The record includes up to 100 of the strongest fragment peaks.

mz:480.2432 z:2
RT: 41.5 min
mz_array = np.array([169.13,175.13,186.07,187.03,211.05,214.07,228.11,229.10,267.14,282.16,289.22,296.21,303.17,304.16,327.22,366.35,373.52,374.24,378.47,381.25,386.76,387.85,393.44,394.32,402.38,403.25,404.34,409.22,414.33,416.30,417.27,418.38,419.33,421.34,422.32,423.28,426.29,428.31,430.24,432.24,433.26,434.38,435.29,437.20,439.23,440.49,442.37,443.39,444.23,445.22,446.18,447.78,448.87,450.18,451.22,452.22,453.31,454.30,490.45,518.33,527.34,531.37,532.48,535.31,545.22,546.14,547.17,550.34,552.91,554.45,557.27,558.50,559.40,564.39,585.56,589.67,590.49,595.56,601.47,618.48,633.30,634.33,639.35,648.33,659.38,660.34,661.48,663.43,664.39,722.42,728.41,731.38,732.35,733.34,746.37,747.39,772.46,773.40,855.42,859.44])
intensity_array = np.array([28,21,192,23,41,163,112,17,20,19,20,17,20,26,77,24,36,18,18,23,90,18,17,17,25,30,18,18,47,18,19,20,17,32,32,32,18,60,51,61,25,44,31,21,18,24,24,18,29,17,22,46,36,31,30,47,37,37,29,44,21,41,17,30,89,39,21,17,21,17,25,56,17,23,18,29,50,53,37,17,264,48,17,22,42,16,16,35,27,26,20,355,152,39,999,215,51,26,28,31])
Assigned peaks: y1 (175.13), y2 (304.16), y3 (403.25), y4 (518.33), y5 (633.30), y6 (746.37), b2 (214.07), b3 (327.22), b5 (557.27), y6-H2O (728.41), a2 (186.07), y5 13C (634.33), y6 13C (747.39)
Putative IDs:
1) NVLDDVER [99%]
Formula: C39H66N12O16
Bonds covered: 6 of 7
Protein: CCT-theta (TCDM_05987, V5BD32)
Residues: 378-385
Taxon: Trypanosoma cruzi
Precursor neutral mass: 958.472 Da

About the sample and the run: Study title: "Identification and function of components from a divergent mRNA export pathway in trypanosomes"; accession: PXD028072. Derived from Trypanosoma cruzi Dm28c. Experimental condition: strain: Dm28c; genotype: wild type. Peptides were generated by digestion with trypsin. MS instrument: LTQ Orbitrap XL ETD. Low-resolution MS/MS; allow 0.5 m/z on fragment masses.